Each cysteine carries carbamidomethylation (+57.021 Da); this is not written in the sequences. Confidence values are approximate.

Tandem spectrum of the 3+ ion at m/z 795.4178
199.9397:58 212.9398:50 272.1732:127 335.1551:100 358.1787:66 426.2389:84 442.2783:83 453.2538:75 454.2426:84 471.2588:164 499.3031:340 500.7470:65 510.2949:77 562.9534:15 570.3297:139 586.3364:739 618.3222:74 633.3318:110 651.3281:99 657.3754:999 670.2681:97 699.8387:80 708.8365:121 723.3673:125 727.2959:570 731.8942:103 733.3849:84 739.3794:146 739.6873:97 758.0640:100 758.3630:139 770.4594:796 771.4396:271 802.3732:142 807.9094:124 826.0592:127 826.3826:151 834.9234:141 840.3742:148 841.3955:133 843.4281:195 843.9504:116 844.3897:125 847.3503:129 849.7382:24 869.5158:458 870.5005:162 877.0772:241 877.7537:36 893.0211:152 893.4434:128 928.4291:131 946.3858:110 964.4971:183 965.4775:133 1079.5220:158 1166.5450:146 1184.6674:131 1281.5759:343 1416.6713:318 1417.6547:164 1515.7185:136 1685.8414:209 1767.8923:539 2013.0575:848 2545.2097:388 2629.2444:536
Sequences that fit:
#1 SVGNIVTGTDQQTDVVIASGGLPR	0.99
Modifications: none; Calculated monoisotopic mass: 2383.2343 Da; Precursor mass error: -1.2 ppm; Explained intensity: 34%; Backbone bonds with an ion: 12 of 23; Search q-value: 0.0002; From protein: Importin subunit alpha (Pen, P52295); Organism: Drosophila melanogaster; Observed mass: 2383.232 Da; Residues whose order the peaks leave open: S1-N4, T7-Q12, T13-D14, G21-L22, P23-R24
Assignments: y2 at 272.1732, b4 at 358.1787, y4 at 442.2783, b5-H2O at 453.2538, b5 at 471.2588, y5 at 499.3031, b6 at 570.3297, y6 at 586.3364, y7 at 657.3754, y8 at 770.4594, y9 at 869.5158, y12 at 1184.6674, b14 at 1416.6713, b15 at 1515.7185

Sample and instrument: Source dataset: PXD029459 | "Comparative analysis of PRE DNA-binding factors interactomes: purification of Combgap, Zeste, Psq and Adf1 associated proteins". Species: Drosophila melanogaster. Conditions of this sample: strain: S2 cells; material: nuclear extract; extract: immunoprecipitation eluate. Proteolysis: trypsin. MS used: Orbitrap Fusion Lumos.